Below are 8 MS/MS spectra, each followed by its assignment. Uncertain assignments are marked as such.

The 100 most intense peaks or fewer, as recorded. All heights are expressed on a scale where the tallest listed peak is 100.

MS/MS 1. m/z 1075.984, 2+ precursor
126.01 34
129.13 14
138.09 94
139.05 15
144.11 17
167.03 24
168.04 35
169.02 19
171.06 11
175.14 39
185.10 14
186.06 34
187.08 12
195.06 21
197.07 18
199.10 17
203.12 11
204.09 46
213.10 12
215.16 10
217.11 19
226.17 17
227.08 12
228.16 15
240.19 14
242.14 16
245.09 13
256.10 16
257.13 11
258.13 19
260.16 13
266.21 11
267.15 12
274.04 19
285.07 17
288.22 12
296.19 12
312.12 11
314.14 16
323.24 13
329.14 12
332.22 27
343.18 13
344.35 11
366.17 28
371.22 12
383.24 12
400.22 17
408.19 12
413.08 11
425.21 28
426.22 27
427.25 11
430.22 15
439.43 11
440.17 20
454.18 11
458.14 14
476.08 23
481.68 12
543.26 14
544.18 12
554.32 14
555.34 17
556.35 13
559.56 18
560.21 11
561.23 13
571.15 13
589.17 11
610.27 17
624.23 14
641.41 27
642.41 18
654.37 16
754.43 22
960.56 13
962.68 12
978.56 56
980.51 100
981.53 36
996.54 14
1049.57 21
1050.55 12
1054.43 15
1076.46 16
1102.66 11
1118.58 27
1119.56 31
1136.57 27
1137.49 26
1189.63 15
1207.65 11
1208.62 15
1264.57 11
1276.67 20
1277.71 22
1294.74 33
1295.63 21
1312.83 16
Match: SEDSGIGLSASS[Phospho]PELSEHLR, 70%; SEDSGIGLSAS[Phospho]SPELSEHLR, 15%; SEDSGIGLS[Phospho]ASSPELSEHLR, 10%
Explained peaks under the best match: 175.14 y1 | 199.10 b2-H2O | 217.11 b2 | 288.22 y2 | 314.14 b3-H2O | 332.22 b3 | 425.21 y3 | 458.14 b5-H2O | 476.08 b5 | 554.32 y4 | 561.23 a6 | 571.15 b6-H2O | 589.17 b6 | 641.41 y5 | 754.43 y6 | 980.51 y8 | 981.53 y8+i | 1049.57 y9-H3PO4 | 1050.55 y9-H3PO4+i | 1136.57 y10-H3PO4 | 1207.65 y11-H3PO4 | 1294.74 y12-H3PO4 | 1295.63 y12-H3PO4+i

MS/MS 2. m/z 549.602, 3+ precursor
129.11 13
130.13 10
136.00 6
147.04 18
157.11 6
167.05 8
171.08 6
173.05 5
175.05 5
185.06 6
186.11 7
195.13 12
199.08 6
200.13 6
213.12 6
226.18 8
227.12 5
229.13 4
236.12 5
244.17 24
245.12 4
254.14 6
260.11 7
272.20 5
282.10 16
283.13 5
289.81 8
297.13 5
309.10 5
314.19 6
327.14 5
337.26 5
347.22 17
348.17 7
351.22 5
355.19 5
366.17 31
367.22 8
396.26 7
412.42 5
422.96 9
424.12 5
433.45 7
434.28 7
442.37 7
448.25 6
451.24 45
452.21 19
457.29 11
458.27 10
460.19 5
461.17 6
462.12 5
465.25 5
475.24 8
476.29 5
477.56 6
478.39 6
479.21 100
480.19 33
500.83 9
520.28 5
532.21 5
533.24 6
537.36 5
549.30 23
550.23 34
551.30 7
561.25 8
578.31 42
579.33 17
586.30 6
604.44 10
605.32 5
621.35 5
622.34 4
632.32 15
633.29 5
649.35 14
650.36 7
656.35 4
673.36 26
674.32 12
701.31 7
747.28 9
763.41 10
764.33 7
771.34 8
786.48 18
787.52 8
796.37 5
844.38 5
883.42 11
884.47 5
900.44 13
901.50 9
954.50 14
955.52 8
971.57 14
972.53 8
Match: HGGGGIVANLS[Phospho]EQSLK, 98%
Explained peaks: 129.11 y1-H2O | 147.04 y1 | 167.05 a2 | 195.13 b2 | 260.11 y2 | 289.81 b7^2 | 309.10 b4 | 347.22 y3 | 366.17 b5 | 367.22 b5+i | 451.24 a6 or y8-H3PO4^2 | 457.29 y4-H2O | 475.24 y4 | 479.21 b6 | 480.19 b6+i | 578.31 b7 | 579.33 b7+i | 586.30 y5-H2O | 604.44 y5 | 649.35 b8 | 650.36 b8+i | 673.36 y6-H3PO4 | 674.32 y6-H3PO4+i | 763.41 b9 | 771.34 y6 | 786.48 y7-H3PO4 | 787.52 y7-H3PO4+i | 900.44 y8-H3PO4 | 901.50 y8-H3PO4+i | 971.57 y9-H3PO4 | 972.53 y9-H3PO4+i

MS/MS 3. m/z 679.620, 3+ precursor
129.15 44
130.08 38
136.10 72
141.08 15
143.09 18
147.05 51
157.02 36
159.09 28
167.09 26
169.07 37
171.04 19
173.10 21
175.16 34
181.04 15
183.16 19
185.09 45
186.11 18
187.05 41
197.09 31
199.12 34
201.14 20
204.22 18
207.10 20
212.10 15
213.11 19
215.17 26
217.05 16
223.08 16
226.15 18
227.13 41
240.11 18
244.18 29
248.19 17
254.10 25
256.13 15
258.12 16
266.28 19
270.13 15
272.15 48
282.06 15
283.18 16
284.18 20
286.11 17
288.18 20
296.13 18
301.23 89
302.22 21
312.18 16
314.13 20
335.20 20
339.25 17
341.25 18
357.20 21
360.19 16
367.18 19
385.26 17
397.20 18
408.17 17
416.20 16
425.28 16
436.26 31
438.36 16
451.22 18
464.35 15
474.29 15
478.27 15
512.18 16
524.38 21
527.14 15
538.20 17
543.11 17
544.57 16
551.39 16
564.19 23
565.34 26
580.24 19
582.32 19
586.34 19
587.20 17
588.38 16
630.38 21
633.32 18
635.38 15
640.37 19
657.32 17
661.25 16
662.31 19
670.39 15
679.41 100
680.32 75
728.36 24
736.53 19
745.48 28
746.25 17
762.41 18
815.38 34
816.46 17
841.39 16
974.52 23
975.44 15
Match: no reliable match

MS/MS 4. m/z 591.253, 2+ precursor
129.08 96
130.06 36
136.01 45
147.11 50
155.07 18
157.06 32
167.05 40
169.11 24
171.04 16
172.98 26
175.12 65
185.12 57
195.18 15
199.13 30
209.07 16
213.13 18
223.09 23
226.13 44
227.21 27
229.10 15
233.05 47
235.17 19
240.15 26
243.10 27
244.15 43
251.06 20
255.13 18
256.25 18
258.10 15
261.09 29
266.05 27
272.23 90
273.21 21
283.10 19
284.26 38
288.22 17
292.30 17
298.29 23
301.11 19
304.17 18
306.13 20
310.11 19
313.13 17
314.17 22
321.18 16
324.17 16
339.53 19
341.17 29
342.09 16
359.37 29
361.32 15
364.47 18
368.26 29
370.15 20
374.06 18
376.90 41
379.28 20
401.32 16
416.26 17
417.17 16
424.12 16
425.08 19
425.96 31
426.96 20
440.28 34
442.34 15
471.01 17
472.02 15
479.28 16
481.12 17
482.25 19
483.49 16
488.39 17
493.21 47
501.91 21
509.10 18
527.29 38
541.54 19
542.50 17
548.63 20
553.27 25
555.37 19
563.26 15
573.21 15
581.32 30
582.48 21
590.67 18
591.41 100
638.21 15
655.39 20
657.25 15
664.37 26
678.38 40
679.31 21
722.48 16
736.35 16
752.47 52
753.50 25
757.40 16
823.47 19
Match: EMAPQSVS[Phospho]PR, 95%
Explained peaks: 157.06 y1-H2O | 175.12 y1 | 233.05 a2 | 243.10 b2-H2O | 261.09 b2 | 272.23 y2 | 304.17 a3 | 314.17 b3-H2O | 341.17 y3-H3PO4 | 425.96 y7^2 | 440.28 y4-H3PO4 | 527.29 y5-H3PO4 | 655.39 y6-H3PO4 | 752.47 y7-H3PO4 | 823.47 y8-H3PO4

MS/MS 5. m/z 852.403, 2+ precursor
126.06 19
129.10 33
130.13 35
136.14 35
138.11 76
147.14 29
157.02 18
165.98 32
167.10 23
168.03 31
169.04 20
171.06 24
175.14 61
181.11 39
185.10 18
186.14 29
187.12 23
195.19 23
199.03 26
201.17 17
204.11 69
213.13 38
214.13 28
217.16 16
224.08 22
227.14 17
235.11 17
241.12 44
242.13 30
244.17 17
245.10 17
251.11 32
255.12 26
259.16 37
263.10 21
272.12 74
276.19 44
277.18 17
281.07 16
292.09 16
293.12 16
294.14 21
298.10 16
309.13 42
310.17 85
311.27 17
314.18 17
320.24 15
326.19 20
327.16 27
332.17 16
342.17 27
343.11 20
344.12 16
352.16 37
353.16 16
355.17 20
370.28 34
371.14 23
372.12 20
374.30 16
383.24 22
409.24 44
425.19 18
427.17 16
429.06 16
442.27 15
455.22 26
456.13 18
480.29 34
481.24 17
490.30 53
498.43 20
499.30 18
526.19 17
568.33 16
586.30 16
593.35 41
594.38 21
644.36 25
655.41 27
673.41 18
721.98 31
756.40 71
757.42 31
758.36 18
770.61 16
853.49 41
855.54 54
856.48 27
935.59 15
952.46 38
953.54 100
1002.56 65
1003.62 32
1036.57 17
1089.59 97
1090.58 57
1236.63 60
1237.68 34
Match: AS[Phospho]TQFSFVYLAHPR, 60%; AST[Phospho]QFSFVYLAHPR, 40%
Explained peaks under the best match: 136.14 Imm-Y | 157.02 y1-H2O | 175.14 y1 | 255.12 y2-NH3 | 272.12 y2 | 370.28 b4-H3PO4 | 409.24 y3 | 480.29 y4 | 593.35 y5 | 594.38 y5+i | 756.40 y6 | 757.42 y6+i | 855.54 y7 | 856.48 y7+i | 1002.56 y8 | 1003.62 y8+i | 1089.59 y9 | 1090.58 y9+i | 1236.63 y10 | 1237.68 y10+i

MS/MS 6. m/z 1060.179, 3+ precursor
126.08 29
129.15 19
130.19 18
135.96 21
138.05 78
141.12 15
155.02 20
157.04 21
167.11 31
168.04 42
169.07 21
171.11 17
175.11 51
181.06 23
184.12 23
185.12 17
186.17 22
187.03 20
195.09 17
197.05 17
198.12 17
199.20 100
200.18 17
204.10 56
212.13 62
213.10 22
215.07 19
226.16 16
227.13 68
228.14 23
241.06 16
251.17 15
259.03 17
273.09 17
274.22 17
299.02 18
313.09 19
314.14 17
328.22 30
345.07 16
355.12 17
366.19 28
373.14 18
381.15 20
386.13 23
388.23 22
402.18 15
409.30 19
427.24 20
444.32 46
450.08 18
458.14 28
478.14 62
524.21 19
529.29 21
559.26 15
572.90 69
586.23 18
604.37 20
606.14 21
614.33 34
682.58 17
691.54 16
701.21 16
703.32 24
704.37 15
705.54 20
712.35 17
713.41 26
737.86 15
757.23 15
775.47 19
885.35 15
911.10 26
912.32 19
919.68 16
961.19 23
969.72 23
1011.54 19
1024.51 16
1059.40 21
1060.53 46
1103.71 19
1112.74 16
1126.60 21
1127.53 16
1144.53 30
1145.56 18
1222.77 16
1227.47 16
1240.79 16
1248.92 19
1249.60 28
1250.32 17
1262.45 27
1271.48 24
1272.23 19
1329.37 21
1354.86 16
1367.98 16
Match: no reliable match

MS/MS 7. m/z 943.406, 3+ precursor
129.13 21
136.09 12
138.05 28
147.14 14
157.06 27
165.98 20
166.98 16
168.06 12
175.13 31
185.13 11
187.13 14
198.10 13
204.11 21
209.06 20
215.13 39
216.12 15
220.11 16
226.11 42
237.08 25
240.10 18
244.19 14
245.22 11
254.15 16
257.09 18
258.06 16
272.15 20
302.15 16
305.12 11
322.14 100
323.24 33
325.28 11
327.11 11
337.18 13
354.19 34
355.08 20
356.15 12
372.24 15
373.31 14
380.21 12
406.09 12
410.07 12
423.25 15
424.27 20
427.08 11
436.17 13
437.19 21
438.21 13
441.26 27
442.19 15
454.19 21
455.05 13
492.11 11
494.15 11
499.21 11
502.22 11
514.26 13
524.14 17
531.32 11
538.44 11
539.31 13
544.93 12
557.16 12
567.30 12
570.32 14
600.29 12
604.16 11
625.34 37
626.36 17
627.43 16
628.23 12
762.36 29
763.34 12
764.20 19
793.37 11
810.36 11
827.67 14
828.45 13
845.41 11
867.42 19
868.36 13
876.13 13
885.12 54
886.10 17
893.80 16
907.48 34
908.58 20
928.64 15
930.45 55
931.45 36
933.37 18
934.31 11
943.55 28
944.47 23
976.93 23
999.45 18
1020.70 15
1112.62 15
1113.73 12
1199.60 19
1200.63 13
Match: VDSSTNSSPSPQQSESLS[Phospho]PAHTSDFR, 95%
Explained peaks: 175.13 y1 | 187.13 a2 | 215.13 b2 | 302.15 b3 | 305.12 y2-NH3 | 322.14 y2 | 437.19 y3 | 625.34 y5 | 626.36 y5+i | 762.36 y6 | 763.34 y6+i | 885.12 y16-H3PO4^2 or y15^2 | 930.45 y8 | 931.45 y8+i | 999.45 y9-H3PO4 | 1199.60 y11-H3PO4 | 1200.63 y11-H3PO4+i

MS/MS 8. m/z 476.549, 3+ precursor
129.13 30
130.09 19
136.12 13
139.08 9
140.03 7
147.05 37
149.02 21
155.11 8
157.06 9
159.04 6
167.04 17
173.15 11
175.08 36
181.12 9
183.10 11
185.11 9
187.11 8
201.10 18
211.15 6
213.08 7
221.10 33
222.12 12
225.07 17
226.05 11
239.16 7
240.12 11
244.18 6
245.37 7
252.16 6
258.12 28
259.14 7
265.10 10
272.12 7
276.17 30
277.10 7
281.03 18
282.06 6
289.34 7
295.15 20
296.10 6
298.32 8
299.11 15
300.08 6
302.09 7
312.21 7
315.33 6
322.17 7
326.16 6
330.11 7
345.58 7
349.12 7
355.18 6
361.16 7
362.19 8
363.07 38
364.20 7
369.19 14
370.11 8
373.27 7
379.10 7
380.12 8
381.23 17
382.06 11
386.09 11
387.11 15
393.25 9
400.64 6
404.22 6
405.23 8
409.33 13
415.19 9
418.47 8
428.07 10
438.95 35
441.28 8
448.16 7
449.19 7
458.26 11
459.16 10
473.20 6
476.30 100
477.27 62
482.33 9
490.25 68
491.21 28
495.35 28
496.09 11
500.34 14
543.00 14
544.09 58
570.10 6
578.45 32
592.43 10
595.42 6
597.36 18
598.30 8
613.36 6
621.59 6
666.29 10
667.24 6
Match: SSS[Phospho]PLDRDPAFR, 60%; SS[Phospho]SPLDRDPAFR, 20%; S[Phospho]SSPLDRDPAFR, 15%
Explained peaks under the best match: 147.05 a2 | 157.06 b2-H2O or y1-H2O | 175.08 y1 or b2 | 322.17 y2 | 363.07 y9^3 or b7-H3PO4^2 | 381.23 y6^2 | 393.25 y3 | 438.95 y7^2 or b4 | 490.25 y4 | 491.21 y4+i | 495.35 y8^2 | 544.09 y9^2 | 578.45 b11-H3PO4^2 or y10-H3PO4^2

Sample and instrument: This sample is of Mus musculus origin. Tandem mass spectra were obtained on Orbitrap Fusion Lumos. Fragment tolerance: 0.5 m/z.